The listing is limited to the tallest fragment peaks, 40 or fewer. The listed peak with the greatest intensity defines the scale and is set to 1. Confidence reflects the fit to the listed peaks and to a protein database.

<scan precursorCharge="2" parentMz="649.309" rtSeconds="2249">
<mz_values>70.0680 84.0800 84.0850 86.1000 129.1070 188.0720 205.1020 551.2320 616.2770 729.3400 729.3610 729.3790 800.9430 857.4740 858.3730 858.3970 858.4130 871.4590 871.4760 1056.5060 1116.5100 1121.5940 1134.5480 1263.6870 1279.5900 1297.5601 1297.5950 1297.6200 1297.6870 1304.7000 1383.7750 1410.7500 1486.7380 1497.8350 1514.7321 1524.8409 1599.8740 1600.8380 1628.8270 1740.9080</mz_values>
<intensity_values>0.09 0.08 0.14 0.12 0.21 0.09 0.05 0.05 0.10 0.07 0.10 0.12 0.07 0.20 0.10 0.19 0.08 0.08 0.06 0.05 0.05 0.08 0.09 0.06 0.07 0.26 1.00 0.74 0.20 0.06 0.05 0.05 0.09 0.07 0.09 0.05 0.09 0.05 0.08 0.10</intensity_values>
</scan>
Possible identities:
  (-17.03)-QEAKELYRDY (probable)
Modified residues: cyclisation to pyroglutamate on the N-terminus
Cleavages seen: 4 of 9
Order not shown by the fragments: Q1-K4, Y7-D9
Peak labels: y4 = 616.28, y5 = 729.36, y6 = 858.40, b9 = 1116.51, K-NH3 immonium = 84.08

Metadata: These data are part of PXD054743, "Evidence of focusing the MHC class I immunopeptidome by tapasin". Sample species: Homo sapiens. Recorded for this sample: strain: LCL 721.220; material: B-lymphoblast cell line; genotype: HLA-B*44:02 with tapasin; extract: MHC class I immunoaffinity purified peptides, acid eluted; fraction: 1. Take into account that no protease digestion was applied to these peptides. The instrument was TripleTOF 5600.